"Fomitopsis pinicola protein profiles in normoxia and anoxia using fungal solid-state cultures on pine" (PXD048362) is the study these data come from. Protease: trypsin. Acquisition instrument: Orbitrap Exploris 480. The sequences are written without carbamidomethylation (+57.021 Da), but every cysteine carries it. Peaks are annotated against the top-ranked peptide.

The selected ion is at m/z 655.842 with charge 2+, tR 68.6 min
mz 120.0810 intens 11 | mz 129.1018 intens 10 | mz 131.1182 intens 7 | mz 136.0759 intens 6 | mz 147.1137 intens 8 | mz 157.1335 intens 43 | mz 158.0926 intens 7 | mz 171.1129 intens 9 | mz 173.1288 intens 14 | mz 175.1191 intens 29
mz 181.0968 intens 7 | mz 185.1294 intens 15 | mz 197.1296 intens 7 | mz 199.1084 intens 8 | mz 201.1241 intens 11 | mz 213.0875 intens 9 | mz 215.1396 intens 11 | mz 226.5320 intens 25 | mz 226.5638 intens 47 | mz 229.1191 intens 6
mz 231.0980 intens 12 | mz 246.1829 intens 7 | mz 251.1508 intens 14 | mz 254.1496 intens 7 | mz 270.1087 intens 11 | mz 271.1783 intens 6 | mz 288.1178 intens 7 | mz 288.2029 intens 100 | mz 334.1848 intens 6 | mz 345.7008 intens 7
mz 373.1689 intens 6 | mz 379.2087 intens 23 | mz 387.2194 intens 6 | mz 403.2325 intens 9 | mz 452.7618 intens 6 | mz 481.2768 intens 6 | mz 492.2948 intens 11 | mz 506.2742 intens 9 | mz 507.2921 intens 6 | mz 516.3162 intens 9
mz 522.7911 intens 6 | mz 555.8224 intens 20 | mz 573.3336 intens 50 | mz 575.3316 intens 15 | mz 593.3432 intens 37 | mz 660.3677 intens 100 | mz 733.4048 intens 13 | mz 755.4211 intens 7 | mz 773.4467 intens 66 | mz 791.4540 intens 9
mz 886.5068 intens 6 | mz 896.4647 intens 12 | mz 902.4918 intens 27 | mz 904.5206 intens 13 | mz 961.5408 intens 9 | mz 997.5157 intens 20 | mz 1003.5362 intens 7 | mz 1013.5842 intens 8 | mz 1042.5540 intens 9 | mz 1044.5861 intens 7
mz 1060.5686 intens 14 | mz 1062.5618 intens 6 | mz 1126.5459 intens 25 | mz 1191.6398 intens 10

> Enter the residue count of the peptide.
11 amino acid residues.

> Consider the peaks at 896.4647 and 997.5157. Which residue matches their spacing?
The gap is 101.0510, which matches threonine (T), residue mass 101.0477.

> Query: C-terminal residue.
Residue: arginine (R).

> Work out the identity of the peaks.
y1 = 175.1191, y2 = 288.2029, y4 = 506.2742, y6 = 733.4048, y7 = 896.4647, y8 = 997.5157, y9 = 1126.5459, b2 = 185.1294, y1-17 = 158.0926, y2-17 = 271.1783, a2 = 157.1335, Imm-Y = 136.0759

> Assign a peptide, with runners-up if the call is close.
AIETYNLMSLR
Chance of being right: 99%
Likely co-fragmented peptide: IQHLTPTLGTEISGIDLR [z=3] - b3 = 379.2087, y3 = 403.2325, b4 = 492.2948, y4 = 516.3162, y5 = 573.3336, b5 = 593.3432, y6 = 660.3677, y7 = 773.4467, y8 = 902.4918, b8 = 904.5206, b9 = 961.5408, y9 = 1003.5362, y10 = 1060.5686, b11 = 1191.6398